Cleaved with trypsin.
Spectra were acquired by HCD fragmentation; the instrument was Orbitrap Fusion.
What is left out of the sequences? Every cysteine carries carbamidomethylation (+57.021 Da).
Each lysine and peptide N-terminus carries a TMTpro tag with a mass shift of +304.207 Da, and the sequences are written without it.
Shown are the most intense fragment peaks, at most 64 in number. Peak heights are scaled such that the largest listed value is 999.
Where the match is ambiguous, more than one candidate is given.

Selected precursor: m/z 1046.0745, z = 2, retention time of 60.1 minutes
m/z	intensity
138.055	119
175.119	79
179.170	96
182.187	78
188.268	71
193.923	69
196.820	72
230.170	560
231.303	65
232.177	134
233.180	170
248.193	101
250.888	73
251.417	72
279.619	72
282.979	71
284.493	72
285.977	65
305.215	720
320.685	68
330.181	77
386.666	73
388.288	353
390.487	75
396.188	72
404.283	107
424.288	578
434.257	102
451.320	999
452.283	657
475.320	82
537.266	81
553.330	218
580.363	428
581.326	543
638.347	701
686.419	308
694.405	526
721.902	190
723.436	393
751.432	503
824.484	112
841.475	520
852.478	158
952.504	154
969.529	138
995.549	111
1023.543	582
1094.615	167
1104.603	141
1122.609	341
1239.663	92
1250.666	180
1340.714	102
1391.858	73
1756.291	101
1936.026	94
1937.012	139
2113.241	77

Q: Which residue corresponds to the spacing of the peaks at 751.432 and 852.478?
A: Gap: 101.046 | Match: threonine (T) | Residue mass: 101.048

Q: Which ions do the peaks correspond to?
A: 451.320 = y1; 580.363 = y2; 694.405 = y3; 841.475 = y4; 969.529 = y5; 1239.663 = y8; 1340.714 = y9; 452.283 = b1; 581.326 = b2; 638.347 = b3; 751.432 = b4; 852.478 = b5; 1023.543 = b7; 1122.609 = b8; 1250.666 = b9; 952.504 = y5-NH3; 1104.603 = b8-H2O; 424.288 = a1; 553.330 = a2; 723.436 = a4; 824.484 = a5; 995.549 = a7; 1094.615 = a8; 305.215 = whole tag

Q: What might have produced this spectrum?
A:
1) FEGLTGNVQFNEK - 0.99